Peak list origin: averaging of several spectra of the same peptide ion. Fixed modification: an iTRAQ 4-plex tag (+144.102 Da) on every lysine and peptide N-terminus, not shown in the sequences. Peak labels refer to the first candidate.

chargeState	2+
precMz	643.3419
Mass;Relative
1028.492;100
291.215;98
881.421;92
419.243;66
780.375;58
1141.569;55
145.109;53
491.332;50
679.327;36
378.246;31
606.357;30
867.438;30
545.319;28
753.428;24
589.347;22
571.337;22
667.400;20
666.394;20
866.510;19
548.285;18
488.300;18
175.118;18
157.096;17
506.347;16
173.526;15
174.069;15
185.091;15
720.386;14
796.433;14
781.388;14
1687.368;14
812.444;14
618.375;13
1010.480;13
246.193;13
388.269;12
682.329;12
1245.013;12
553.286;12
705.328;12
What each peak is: y8 1028.49; y7 881.42; y3 419.24; y6 780.38; whole tag 145.11; y5 679.33; b6 867.44; b4-H2O 589.35; y4 548.29; b3-H2O 488.30; y1 175.12; b5-H2O 720.39; y6 M+1 781.39; y8-H2O 1010.48
Assignment: LFTTMELMR
Reliability: 0.99
Could also be: n/a
PTMs: only the fixed ones
Chemical formula: C54[13C]3H96N13[15N]O15S2
Share of listed intensity explained: 48%
Order taken from the database: L7-M8

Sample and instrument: The specimen is from Plasmodium falciparum. Peptide fragmentation: HCD.